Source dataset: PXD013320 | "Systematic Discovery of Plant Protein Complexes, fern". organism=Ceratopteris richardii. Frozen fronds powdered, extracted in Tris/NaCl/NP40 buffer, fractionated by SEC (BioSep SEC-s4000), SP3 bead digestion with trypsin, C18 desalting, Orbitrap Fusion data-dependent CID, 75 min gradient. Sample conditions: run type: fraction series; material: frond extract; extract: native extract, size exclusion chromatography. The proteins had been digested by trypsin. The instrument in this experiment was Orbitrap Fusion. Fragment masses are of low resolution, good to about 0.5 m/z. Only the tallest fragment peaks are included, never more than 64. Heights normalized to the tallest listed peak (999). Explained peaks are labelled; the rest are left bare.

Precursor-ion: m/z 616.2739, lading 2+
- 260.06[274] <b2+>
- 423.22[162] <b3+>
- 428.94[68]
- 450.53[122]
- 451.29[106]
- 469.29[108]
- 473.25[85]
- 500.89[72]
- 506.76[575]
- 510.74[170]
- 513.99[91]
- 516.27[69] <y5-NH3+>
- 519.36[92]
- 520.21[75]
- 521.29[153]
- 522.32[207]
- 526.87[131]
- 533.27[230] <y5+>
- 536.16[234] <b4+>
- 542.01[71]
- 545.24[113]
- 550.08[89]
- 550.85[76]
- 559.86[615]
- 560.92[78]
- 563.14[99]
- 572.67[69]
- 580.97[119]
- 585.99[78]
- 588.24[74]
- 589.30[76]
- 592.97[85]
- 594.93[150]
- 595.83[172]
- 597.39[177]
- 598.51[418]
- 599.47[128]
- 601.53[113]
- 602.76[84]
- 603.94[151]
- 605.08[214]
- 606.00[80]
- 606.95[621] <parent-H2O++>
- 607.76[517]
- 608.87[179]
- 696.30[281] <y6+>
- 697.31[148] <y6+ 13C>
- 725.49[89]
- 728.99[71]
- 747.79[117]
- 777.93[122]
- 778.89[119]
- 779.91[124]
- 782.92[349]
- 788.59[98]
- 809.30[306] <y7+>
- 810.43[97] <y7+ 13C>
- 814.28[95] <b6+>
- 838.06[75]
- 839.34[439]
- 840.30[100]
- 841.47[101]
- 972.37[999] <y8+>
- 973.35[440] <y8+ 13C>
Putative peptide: MQYLYDEGGR - 99%
Monoisotopic mass: 1230.5339 Da
Mass error: -0.5 ppm
Matched intensity: 33%
Bonds covered: 5 of 9
Species: Ceratopteris richardii
Precursor neutral mass: 1230.533 Da
Order not fixed by the main ion series: M1-Q2, E7-R10